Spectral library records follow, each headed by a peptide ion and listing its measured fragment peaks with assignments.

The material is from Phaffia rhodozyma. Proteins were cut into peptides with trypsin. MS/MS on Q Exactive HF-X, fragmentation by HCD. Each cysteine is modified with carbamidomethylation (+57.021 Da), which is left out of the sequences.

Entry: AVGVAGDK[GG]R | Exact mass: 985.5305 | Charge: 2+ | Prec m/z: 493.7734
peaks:
129.102=999
310.176=738
660.342=721 = y5
173.128=583
816.432=568 = y7
143.118=493 = a2
857.520=433
417.257=374 = y2
228.134=327 = b3
786.482=321
171.113=306 = b2
234.145=300
147.113=267
673.399=221
589.304=218 = y4
175.119=188 = y1
484.798=169
136.076=167
299.207=164
429.263=156
393.229=143
185.128=135
157.133=115
785.327=108
629.325=103
201.123=99
183.113=96
544.357=95
157.097=91
430.245=90
729.424=87
292.165=87
669.338=83
200.139=83 = a3
687.351=83
658.386=79
233.164=73
421.740=72
110.071=72
348.191=71
Confidence: confident, 99%

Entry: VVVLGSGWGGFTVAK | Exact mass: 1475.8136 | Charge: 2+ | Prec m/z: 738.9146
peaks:
199.144=999 = b2
1066.531=673 = y11
298.212=539 = b3
171.149=425 = a2
1179.616=302 = y12
187.144=292
679.377=229 = y7
185.165=197 = internal VL-CO
922.477=182 = y9
215.139=176
1009.509=160 = y10
1098.527=160
136.076=159
1278.683=138 = y13
274.187=128
184.073=127
213.160=122 = internal VL
865.456=113 = y8
218.150=106 = y2
253.191=98
418.265=79 = y4
622.355=72 = y6
369.250=69 = internal VVLG
120.081=68 = Imm-F
129.102=64 = y1-H2O
312.227=63 = internal VVL
1048.520=58 = y11-H2O
171.113=58 = internal LG
147.113=52 = y1
1097.523=50
429.245=50
270.181=49 = internal VLG
317.218=44 = y3
900.428=40
175.119=39
383.302=39 = a4
549.770=37
411.297=37 = b4
831.376=33
159.092=32 = Imm-W
Confidence: confident, 99%

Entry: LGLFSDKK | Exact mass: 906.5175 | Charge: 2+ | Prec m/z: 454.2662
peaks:
110.071=999
699.393=736
770.430=660
209.103=652
181.108=359
794.440=255 = y7
129.102=200 = y1-H2O
624.334=190 = y5
628.356=182
275.208=160 = y2
441.225=157
175.119=153
120.081=136 = Imm-F
262.130=133
171.113=129 = b2
145.097=128
183.149=117
147.113=109 = y1
477.265=107 = y4
458.251=84
187.144=72
130.086=66 = y1-NH3
450.247=65
445.242=64
737.418=64 = y6
199.180=63
143.118=62 = a2
359.063=57
138.066=54
164.082=51
233.165=48
244.129=48
357.249=46
173.092=46
158.092=46
226.118=45
553.320=45
280.140=42
136.087=42
136.076=40
Confidence: confident, 99%